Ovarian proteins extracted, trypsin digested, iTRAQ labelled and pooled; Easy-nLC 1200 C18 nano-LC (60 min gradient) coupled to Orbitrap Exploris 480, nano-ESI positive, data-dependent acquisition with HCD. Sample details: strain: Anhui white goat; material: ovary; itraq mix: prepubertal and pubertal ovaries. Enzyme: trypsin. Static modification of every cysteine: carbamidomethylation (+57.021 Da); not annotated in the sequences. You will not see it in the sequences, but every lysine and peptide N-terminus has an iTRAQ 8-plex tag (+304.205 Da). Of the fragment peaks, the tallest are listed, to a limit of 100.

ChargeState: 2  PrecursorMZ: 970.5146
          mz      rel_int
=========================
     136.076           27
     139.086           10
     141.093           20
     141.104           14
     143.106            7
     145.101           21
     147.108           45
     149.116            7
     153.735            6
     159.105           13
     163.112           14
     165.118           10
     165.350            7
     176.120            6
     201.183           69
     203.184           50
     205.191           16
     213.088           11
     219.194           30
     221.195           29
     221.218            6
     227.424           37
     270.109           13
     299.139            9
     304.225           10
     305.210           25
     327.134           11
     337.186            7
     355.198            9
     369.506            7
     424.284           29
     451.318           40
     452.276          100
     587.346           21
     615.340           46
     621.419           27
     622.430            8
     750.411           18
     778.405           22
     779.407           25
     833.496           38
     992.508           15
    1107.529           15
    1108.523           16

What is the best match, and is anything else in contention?
FYYVDDPDGLK, 99%

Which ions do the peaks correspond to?
imm(Y) 136.076; DP internal 213.088; PDG internal 270.109; YY-CO internal 299.139; cleaved tag 305.210; YY internal 327.134; a1 424.284; y1 451.318; b1 452.276; a2 587.346; b2 615.340; y3 621.419; a3 750.411; b3 778.405; y5 833.496; b5 992.508; b6 1107.529; b6 isotope 1108.523

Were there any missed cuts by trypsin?
Count: 0.

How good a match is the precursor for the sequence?
Error in ppm: -2.2 (calculated m/z 970.5167).

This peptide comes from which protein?
Complement C3 (C3, A0A452DX18), residues 242 to 252 (other genes whose proteins hold it: 10).

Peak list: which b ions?
b1, b2, b3, b5 and b6.